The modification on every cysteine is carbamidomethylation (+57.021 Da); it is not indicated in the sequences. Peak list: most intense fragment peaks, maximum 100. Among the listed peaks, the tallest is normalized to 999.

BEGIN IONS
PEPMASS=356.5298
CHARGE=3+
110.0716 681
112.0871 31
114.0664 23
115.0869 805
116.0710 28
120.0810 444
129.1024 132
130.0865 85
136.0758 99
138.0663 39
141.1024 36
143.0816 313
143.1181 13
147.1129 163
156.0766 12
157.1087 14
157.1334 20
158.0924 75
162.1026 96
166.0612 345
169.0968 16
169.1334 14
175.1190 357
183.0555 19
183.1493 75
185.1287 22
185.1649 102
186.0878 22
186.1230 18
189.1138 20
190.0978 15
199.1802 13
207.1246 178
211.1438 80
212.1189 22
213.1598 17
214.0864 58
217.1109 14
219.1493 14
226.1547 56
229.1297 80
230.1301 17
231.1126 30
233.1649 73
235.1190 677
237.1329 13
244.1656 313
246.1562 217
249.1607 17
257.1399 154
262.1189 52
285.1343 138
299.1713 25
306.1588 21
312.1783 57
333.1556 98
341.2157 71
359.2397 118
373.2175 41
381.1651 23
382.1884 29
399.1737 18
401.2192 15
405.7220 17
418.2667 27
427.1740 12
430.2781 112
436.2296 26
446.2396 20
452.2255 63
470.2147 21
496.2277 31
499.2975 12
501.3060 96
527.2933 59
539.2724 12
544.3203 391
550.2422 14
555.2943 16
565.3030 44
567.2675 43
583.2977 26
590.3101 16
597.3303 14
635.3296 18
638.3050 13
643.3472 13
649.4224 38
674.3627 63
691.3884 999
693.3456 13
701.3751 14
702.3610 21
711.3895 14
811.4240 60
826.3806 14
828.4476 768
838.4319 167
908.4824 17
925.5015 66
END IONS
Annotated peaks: {"110.0716": "Imm-H", "112.0871": "Imm-R-NH3", "115.0869": "a2", "120.0810": "Imm-F", "141.1024": "AP-CO internal", "143.0816": "b2", "157.1087": "y1-H2O", "157.1334": "AL-CO internal", "158.0924": "y1-NH3", "169.0968": "AP internal", "175.1190": "y1", "185.1287": "AL internal", "186.0878": "NA internal", "207.1246": "PH-CO internal", "229.1297": "y2-NH3", "235.1190": "PH internal", "246.1562": "y2", "257.1399": "HF-CO internal", "262.1189": "FN internal", "285.1343": "HF internal", "299.1713": "NAL internal", "306.1588": "APH internal", "333.1556": "FNA internal", "359.2397": "y3", "382.1884": "PHF internal", "430.2781": "y4", "446.2396": "FNAL internal", "470.2147": "HFNA internal", "496.2277": "PHFN internal", "527.2933": "y5-NH3", "544.3203": "y5", "567.2675": "PHFNA internal", "638.3050": "b6", "674.3627": "y6-NH3", "691.3884": "y6", "811.4240": "y7-NH3", "828.4476": "y7", "908.4824": "y8-NH3", "925.5015": "y8"}
Best hit: AAPHFNALAR
Conf.: 99%
PTMs: none
Molecular formula: C48H74N16O12
Theoretical neutral mass: 1066.5672 Da
Precursor mass error: +0.3 ppm
Share of listed intensity explained: 71%
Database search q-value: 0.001
Measured neutral mass: 1066.568 Da
Order taken from the database: none

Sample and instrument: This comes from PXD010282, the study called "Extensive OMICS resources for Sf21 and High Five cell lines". Species listed for the study: Spodoptera frugiperda and Trichoplusia ni. Recorded for this sample: strain: Sf21; material: cells; extract: tryptic peptides, high pH reversed-phase prefractionated; method: MaxQuant Andromeda peak list, HCD FTMS. The protease here was trypsin. Fragment peaks have been charge-reduced to 1+ wherever their charge could be determined.